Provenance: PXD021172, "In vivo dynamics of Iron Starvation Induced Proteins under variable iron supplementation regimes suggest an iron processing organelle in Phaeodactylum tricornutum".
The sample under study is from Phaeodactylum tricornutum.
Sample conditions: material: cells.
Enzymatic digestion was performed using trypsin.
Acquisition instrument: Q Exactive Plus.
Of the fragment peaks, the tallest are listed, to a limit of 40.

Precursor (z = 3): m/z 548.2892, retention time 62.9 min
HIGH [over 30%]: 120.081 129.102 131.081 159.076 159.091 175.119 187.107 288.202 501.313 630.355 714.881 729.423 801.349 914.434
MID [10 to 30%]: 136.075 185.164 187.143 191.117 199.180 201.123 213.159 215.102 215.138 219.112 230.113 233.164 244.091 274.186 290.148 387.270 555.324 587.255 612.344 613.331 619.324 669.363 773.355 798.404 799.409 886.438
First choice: DVWRDELVENLVR, probability 0.99
Chemical formula: C72H115N21O23
Theoretical neutral mass: 1641.8475 Da
Error: -1.0 ppm
Bonds covered: 8 of 12
Taxon: Phaeodactylum tricornutum
Order taken from the database: D1-V2, W3-E6
Fragment annotation: 187.107 (a2) | 630.355 (y5) | 175.119 (y1) | 801.349 (b6) | 914.434 (b7) | 501.313 (y4) | 714.881 (y11(2+)) | 159.091 (immonium W) | 729.423 (y6) | 274.186 (y2) | 185.164 (internal LV-28) | 773.355 (a6) | 886.438 (a7) | 213.159 (internal LV) | 613.331 (y5-17) | 587.255 (internal WRDE) | 387.270 (y3) | 215.102 (b2) | 244.091 (internal EN) | 612.344 (y5-18)